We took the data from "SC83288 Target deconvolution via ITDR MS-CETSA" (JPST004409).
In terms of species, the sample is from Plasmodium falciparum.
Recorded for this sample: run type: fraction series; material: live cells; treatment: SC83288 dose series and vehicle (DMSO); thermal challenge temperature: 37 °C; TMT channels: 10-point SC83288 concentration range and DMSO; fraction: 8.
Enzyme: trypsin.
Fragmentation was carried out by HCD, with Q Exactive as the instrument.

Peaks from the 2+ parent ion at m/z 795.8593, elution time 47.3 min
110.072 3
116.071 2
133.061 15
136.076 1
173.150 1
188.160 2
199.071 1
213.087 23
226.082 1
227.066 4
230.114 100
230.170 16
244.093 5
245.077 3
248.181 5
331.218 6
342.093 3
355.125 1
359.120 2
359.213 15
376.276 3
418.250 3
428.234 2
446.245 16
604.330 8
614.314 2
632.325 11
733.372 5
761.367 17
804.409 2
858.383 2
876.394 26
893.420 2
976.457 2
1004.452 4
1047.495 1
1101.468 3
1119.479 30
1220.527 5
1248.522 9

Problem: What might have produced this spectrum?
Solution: [+229.1629]-ESWEDQDEIPN
How sure: near certain, 99%

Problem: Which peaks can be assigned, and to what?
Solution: y1 133.061, y2 230.114, b1 359.213, b2 446.245, b3 632.325, b4 761.367, b5 876.394, b6 1004.452, b7 1119.479, b8 1248.522, y2-NH3 213.087, b2-H2O 428.234, b3-H2O 614.314, b5-H2O 858.383, b7-H2O 1101.468, a1 331.218, a2 418.250, a3 604.330, a4 733.372, a6 976.457, a8 1220.527, int. ED-H2O 227.066, int. DQ 244.093, int. ED 245.077, int. DQD 359.120, cleaved tag 230.170

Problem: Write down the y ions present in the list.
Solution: y1 and y2.

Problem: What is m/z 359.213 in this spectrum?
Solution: Identity of m/z 359.213: b1 - the first residue (E), charge 1+.